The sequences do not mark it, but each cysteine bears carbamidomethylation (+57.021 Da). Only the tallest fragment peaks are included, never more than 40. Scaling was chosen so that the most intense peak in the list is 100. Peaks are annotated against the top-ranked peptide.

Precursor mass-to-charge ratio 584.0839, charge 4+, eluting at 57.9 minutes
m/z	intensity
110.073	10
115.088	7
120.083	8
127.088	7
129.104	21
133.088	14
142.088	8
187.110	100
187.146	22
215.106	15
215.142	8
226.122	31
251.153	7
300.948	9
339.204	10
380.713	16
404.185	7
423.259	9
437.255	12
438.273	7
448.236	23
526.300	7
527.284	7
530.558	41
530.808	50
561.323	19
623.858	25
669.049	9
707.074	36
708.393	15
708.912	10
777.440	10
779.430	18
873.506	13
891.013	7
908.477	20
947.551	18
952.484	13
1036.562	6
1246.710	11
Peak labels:
- imm. H, 110.073
- imm. F, 120.083
- a2, 187.110
- b2, 215.106
- int(PQ), 226.122
- int(PQL), 339.204
- int(VPQL), 438.273
- y3, 448.236
- y18^4+, 530.558
- y18^4+ isotope, 530.808
- y4, 561.323
- y10^2+, 623.858
- y18^3+, 707.074
- y5, 708.393
- y12^2+, 708.912
- y13^2+, 777.440
- y6, 779.430
- y15^2+, 891.013
- y7, 908.477
- y16^2+, 947.551
- y8, 1036.562
- y10, 1246.710
Rank 1: DVPQLVQHGLPLKEAFLWSR
Match confidence: confident
Modifications: none
Chemical formula: C109H169N29O28
Monoisotopic mass: 2332.2692 Da
Precursor error: +16.0 ppm
Intensity explained: 72%
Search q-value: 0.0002
Order not fixed by the main ion series: D1-V2, P3-Q4, V6-Q7, G9-L10, P11-L12, W18-R20

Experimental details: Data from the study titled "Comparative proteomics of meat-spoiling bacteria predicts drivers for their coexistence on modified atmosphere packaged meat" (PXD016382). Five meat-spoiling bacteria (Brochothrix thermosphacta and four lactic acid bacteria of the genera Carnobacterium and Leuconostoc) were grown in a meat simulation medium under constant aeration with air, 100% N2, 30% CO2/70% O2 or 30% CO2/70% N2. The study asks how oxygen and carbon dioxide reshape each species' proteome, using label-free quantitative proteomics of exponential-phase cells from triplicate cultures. Sample details: material: bacterial cells; medium: meat simulation medium; time: exponential growth phase. Digest: trypsin. Measured on Q Exactive HF-X (HCD).